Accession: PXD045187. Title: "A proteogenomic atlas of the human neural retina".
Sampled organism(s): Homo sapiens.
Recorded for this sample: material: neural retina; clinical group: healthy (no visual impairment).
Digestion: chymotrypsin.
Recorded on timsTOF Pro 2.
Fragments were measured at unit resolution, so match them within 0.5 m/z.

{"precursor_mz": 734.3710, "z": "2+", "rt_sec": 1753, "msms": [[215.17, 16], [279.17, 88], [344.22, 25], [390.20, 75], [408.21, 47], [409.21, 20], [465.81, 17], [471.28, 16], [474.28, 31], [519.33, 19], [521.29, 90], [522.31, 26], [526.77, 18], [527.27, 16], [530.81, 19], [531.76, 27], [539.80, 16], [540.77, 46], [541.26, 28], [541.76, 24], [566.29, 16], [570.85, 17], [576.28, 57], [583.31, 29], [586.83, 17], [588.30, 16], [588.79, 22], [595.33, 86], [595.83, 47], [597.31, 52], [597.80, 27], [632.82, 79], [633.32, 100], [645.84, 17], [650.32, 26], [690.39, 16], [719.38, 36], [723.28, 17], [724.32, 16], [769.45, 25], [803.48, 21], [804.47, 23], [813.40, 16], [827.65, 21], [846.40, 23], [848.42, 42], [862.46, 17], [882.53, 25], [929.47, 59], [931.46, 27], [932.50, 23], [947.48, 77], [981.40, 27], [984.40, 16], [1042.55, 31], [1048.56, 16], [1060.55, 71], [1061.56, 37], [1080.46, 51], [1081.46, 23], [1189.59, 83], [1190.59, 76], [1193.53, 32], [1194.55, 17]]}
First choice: EQYGKIEVIEIM(ox)
Reliability: 0.99
Chemical formula: C65H106N14O22S
Precursor mass error: -3.6 ppm
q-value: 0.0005
Specificity: one end was not made by the enzyme
Residues the ladder does not order: E1-K5, I11-M12
Assigned peaks:
y2 279.17
y3 408.21
b8++ 474.28
y4 521.29
y4 isotope 522.31
b9++ 530.81
b5-H2O 588.30
b10++ 595.33
b6 719.38
b7 848.42
y7 862.46
b8-H2O 929.47
b8 947.48
b9-H2O 1042.55
b9 1060.55
b9 isotope 1061.56
b10 1189.59
b10 isotope 1190.59